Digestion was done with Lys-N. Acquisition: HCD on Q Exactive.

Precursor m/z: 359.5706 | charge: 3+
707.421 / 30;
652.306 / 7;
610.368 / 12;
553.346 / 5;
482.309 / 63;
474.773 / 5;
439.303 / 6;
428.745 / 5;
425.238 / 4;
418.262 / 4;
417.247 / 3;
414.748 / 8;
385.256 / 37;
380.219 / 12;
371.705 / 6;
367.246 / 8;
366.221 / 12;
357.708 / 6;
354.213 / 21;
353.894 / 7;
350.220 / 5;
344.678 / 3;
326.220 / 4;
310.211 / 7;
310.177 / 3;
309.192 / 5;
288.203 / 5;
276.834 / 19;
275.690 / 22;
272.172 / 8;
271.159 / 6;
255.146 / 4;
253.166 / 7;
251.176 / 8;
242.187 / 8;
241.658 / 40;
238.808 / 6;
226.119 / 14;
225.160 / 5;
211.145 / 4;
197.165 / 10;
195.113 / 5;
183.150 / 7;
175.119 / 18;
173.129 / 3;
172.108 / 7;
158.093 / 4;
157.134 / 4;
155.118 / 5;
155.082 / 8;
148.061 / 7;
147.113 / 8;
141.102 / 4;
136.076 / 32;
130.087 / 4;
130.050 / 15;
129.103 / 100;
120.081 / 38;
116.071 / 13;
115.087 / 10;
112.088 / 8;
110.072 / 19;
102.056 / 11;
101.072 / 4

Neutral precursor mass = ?
Subtract 1.00728 from the m/z and multiply the result by 3: 1075.690 Da.

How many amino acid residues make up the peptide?
It contains 10 residues.

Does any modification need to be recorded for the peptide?
The answer is no.

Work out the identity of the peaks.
{"y1 +P": 116.071, "y2 +R": 272.172, "y3 +L": 385.256, "y4 +P": 482.309, "y4(2+)": 241.658, "y5 +A": 553.346, "y6 +G": 610.368, "y7 +P": 707.421, "y7(2+)": 354.213, "y8(2+) +K": 418.262, "b2 +KL": 242.187, "y2-NH3": 255.146, "y3-H2O": 367.246, "b2-NH3": 225.160, "parent-NH3(3+)": 353.894, "int. PGA": 226.119, "immonium R-NH3": 112.088}

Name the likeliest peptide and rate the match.
KLKPGAPLRP
Confidence: 0.99

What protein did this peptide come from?
Calponin-homology (CH) domain-containing protein (BOX15_Mlig032423g3, A0A267FWX4), residues 266 to 275; number of other genes with the same peptide: 3.

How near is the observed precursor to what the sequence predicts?
The computed m/z is 359.5695; the error is therefore +3.1 ppm.

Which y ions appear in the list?
y1, y2, y3, y4, y5, y6, y7 and y8.

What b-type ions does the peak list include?
b2.